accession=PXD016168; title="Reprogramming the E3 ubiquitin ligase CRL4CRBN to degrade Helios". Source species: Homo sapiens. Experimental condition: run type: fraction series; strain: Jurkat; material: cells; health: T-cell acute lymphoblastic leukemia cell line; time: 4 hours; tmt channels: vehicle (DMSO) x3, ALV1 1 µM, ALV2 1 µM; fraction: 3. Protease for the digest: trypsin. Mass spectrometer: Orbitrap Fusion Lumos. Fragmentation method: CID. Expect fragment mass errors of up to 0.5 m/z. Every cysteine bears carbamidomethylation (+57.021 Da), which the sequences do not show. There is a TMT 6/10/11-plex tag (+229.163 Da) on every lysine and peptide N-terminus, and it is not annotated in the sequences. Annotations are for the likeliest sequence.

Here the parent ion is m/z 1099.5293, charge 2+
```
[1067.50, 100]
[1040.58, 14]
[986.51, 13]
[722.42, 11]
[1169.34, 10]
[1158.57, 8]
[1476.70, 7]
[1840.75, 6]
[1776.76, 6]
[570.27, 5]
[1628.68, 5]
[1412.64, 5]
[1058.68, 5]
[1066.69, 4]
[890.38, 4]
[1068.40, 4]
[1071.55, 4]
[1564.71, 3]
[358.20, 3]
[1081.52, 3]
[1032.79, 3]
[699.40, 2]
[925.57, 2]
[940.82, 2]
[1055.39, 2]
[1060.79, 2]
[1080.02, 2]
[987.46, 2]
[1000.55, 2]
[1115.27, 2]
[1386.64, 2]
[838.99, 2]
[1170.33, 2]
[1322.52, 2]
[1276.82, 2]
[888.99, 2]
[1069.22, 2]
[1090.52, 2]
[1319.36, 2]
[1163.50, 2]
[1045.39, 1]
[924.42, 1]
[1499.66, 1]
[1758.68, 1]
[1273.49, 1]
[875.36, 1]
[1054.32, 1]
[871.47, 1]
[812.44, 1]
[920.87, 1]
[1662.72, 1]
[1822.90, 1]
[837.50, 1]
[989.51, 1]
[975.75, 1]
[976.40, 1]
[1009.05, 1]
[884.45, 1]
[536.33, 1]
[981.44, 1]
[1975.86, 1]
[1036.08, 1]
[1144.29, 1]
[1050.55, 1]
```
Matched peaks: {"y2": 536.33, "y3": 722.42, "y6": 1071.55, "y7": 1158.57, "y11": 1628.68, "y13": 1840.75, "b3": 570.27, "b4": 699.40, "b6": 925.57, "b7": 1040.58, "b11": 1476.70}
Ranking:
1) QPDELLDSM[Oxidation]SDWCK, 0.99
Mods: oxidation on M9
Precursor error: +0.2 ppm
Share of listed intensity explained: 23%
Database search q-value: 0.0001
Precursor neutral mass: 2197.044 Da
Order not fixed by the main ion series: P2-D3, M9-D11, C13-K14